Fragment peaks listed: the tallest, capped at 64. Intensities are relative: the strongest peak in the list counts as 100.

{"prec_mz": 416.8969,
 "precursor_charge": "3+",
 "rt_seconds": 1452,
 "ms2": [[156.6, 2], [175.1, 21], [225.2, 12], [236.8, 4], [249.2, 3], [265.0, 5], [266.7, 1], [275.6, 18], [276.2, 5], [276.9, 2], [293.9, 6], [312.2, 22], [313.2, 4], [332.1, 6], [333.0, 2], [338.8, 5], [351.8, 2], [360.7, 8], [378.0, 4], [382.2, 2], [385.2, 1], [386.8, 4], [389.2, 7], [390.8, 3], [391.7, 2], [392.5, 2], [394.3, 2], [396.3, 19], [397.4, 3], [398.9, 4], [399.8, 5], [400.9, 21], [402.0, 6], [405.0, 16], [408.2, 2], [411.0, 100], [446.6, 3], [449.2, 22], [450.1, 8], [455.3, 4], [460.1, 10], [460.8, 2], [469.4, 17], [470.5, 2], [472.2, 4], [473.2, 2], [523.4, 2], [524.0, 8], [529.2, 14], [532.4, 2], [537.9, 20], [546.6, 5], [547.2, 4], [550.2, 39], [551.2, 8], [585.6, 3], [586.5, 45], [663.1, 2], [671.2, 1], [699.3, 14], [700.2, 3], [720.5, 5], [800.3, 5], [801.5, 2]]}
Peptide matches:
  (tmt)-GNAGGLTHHR (0.99)
Formula: C49[13C]4H86N19[15N]O15
Precursor error: +0.2 ppm
Explained intensity: 74%
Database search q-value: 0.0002
Neutral mass: 1247.669 Da
What each peak is:
mz,ion
411.0,prec-H2O+++
586.5,b5
550.2,y4
312.2,y2
449.2,y3
400.9,b7++
175.1,y1
537.9,b9++
275.6,y4++
469.4,b8++
699.3,b6
529.2,b4
225.2,y3++
460.1,b8-H2O++
450.1,y3 iso1
551.2,y4 iso1
360.7,y6++
389.2,y7++
332.1,y5++
800.3,b7
720.5,y6
472.2,b3
700.2,b6 iso1
801.5,b7 iso1

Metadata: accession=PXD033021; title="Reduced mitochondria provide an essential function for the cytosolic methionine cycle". Species of origin: Paratrimastix pyriformis. Conditions of this sample: material: cells; tmt channels: differential centrifugation subcellular fractions (LOPIT). Proteolysis was carried out with trypsin. How were the spectra acquired? On Orbitrap Fusion, using CID. Fragment m/z values are accurate only to about 0.5.